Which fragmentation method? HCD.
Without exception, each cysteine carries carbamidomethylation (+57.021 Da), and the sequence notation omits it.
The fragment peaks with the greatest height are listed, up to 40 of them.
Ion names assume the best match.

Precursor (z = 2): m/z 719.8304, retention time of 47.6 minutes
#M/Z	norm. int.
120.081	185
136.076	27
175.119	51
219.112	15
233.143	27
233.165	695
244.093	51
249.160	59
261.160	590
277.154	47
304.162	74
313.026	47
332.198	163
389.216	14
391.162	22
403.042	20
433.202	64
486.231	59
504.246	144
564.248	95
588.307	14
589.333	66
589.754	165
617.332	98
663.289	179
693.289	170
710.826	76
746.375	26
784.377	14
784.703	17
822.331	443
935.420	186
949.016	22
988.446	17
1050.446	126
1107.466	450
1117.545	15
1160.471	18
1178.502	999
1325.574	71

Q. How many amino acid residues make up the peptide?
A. Residues: 12.

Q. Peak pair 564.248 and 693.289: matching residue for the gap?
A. The gap equals 129.041 and corresponds to glutamate (E), which has a residue mass of 129.043.

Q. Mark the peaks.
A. immonium F at 120.08, y1 at 175.12, int FA at 219.11, a2 at 233.17, int AGD at 244.09, b2 at 261.16, y2 at 304.16, b3 at 332.20, b4 at 389.22, int FAGD at 391.16, y3 at 433.20, b5-H2O at 486.23, b5 at 504.25, y4 at 564.25, a6 at 589.33, y10++ at 589.75, b6 at 617.33, y11++ at 663.29, y5 at 693.29, precursor-H2O++ at 710.83, b7 at 746.38, y6 at 822.33, y7 at 935.42, b9-H2O at 988.45, y8 at 1050.45, y9 at 1107.47, y10 at 1178.50, y11 at 1325.57

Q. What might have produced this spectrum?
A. LFAGDIEEMEER
Confidence: confident
Next best: none found

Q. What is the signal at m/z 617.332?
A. Peak at m/z 617.332, assigned b6: the first 6 residues (LFAGDI), charge 1+.

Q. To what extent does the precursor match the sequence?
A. The computed m/z is 719.8296; the error is therefore +1.1 ppm.